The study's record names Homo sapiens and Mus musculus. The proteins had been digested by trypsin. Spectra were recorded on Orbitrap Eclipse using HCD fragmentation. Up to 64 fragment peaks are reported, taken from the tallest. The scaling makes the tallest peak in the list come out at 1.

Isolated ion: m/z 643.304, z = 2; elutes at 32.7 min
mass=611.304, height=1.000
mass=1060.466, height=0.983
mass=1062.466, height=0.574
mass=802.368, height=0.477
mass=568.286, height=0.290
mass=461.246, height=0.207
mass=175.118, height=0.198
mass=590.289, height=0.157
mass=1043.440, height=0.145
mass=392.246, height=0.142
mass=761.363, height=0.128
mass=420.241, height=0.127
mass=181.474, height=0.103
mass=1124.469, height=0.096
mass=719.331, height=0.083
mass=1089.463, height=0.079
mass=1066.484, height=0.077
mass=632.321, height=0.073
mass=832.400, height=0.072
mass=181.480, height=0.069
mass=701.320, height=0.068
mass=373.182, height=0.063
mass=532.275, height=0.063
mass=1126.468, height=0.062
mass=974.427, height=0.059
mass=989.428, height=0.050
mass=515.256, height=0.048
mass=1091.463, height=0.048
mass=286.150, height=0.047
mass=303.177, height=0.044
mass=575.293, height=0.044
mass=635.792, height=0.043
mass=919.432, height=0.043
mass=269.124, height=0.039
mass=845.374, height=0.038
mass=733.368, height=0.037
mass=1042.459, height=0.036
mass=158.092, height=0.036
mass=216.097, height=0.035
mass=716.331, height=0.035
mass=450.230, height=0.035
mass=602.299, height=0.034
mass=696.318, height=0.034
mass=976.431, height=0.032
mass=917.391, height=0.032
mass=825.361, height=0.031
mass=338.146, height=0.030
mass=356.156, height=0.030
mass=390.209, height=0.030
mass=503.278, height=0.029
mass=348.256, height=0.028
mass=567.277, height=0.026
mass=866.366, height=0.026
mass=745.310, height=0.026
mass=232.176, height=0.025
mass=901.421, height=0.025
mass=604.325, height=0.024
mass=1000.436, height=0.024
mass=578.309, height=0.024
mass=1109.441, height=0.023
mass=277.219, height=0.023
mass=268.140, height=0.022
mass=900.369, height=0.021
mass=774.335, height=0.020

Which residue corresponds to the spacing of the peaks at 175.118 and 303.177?
gap=128.059; residue=glutamine (Q); residue mass=128.059

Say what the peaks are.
[(158.092, "y1-NH3"), (175.118, "y1"), (286.150, "y2-NH3"), (303.177, "y2"), (373.182, "y3-NH3"), (390.209, "y3"), (392.246, "a1"), (420.241, "b1"), (461.246, "y4"), (503.278, "b2-CH4SO"), (567.277, "b2"), (590.289, "y5"), (611.304, "precursor-CH4SO 2+"), (632.321, "b3-CH4SO"), (696.318, "b3"), (701.320, "y6-H2O"), (719.331, "y6"), (761.363, "b4-CH4SO"), (802.368, "y7-CH4SO"), (825.361, "b4"), (832.400, "b5-CH4SO"), (866.366, "y7"), (919.432, "b6-CH4SO")]

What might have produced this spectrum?
(tmtpro)-DM(ox)EEASQR, 0.99